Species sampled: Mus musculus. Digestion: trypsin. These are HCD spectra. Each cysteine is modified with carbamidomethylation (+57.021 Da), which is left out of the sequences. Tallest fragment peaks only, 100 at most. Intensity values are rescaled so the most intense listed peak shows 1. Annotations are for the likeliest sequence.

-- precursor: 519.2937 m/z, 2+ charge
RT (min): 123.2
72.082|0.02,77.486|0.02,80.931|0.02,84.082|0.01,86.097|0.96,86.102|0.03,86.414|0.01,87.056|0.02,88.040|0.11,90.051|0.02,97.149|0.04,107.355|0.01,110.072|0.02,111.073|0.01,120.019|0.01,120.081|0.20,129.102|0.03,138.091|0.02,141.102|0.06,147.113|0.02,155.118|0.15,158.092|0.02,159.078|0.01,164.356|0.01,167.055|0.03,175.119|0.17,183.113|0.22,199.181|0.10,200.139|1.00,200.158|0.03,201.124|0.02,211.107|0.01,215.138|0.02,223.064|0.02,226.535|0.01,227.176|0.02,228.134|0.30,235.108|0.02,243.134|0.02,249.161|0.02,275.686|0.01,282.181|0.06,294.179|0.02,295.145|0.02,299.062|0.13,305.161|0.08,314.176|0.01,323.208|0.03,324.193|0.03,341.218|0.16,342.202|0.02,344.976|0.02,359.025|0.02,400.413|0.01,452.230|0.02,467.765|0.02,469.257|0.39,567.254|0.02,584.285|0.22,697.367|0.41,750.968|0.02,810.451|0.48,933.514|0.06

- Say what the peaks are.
  y1 +R at 175.119; y3 +FF at 469.257; y4 +D at 584.285; y5 +I at 697.367; y6 +L at 810.451; b2 +NL at 228.134; b3 +L at 341.218; y1-NH3 at 158.092; y2-NH3 at 305.161; y3-NH3 at 452.230; y4-NH3 at 567.254; b2-NH3 at 211.107; b3-H2O at 323.208; b3-NH3 at 324.193; a1 at 87.056; a2 at 200.139; internal LL-CO at 199.181; internal LL at 227.176; internal FF at 295.145; internal LID at 342.202; immonium L/I at 86.097; immonium D at 88.040; immonium F at 120.081

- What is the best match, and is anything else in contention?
  #1 NLLIDFFR (confidence 99%)

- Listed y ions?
  y1, y3, y4, y5 and y6.

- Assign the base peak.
  The signal at m/z 200.139 is annotated a2: the first 2 residues (NL), charge 1+, minus CO.

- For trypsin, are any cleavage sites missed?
  No missed sites.

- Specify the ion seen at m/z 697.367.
  The peak at m/z 697.367 is assigned to y5, which represents the last 5 residues (IDFFR), charge 1+.